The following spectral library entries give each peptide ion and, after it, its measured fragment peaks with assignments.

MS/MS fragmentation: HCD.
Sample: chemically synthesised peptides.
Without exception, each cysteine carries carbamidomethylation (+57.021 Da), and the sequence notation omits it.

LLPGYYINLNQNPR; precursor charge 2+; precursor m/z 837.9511
199.180	2	a2
227.175	2	b2
272.172	3	y2
318.144	2	int PGY
386.214	2	y3
453.213	1	?
481.206	2	int PGYY
514.272	1	y4
544.312	1	b5
594.290	2	int PGYYI
628.315	3	y5
707.373	2	b6
716.354	4	y12-NH3²⁺
724.867	100	y12²⁺
741.398	2	y6
770.798	2	?
781.408	2	y13²⁺
821.419	1	?
829.440	1	p-NH3²⁺
855.443	6	y7
968.523	5	y8
1131.588	6	y9
1351.668	1	y11
1448.726	5	y12
How sure: very high

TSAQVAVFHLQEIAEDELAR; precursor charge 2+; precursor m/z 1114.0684
147.416	8	?
175.119	28	y1
246.155	7	y2
285.155	11	?
370.244	14	?
388.183	13	b4
398.239	9	?
421.256	7	?
487.251	15	b5
488.285	24	y4
517.313	12	?
540.277	10	b6-H2O
550.296	8	?
558.287	23	b6
603.308	12	y5
657.357	23	b7
732.353	7	y6
786.404	13	?
803.388	16	y7
804.407	12	b15-NH3²⁺
805.421	8	?
807.407	7	?
835.933	13	?
842.397	12	?
871.451	26	?
915.934	27	?
917.478	8	?
920.986	14	?
922.430	10	?
941.485	19	b9
949.965	10	?
991.524	20	?
1000.984	11	?
1020.533	19	?
1029.493	37	?
1045.520	12	y9
1054.560	14	b10
1055.572	24	?
1078.553	49	?
1082.516	8	?
1092.562	22	?
1097.038	9	?
1105.557	100	p-NH3²⁺
1150.539	24	?
1173.574	20	y10
1174.581	29	y10 iso1
1183.631	11	?
1193.580	17	?
1286.655	17	y11
1287.662	31	?
1306.665	15	?
1312.674	7	?
1421.701	13	?
1423.716	27	y12
1424.722	53	?
1425.744	28	?
1536.724	15	?
1570.782	22	y13
1571.793	53	?
1670.849	19	?
1683.792	10	?
1740.871	17	?
1741.890	37	?
1830.864	8	?
How sure: very high

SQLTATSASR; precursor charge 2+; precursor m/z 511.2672
105.066	2	?
181.061	5	?
188.103	2	a2
198.087	2	b2-H2O
199.071	5	b2-NH3
215.139	1	int LT
216.098	100	b2
262.151	2	y2
301.186	1	a3
312.155	2	b3-NH3
329.182	34	b3
333.188	4	y3
394.717	2	y8-H2O²⁺
403.722	5	y8²⁺
412.219	4	b4-H2O
413.205	2	b4-NH3
420.220	10	y4
430.230	14	b4
458.747	2	y9-H2O²⁺
466.230	1	?
467.751	3	y9²⁺
483.257	8	b5-H2O
484.251	2	?
484.744	3	?
493.257	3	?
493.750	9	?
501.266	6	b5
502.262	55	p-H2O²⁺
521.268	27	y5
584.304	2	b6-H2O
592.305	32	y6
602.315	3	b6
675.336	2	y7-H2O
693.353	78	y7
788.428	3	y8-H2O
804.351	1	?
806.437	91	y8
How sure: very high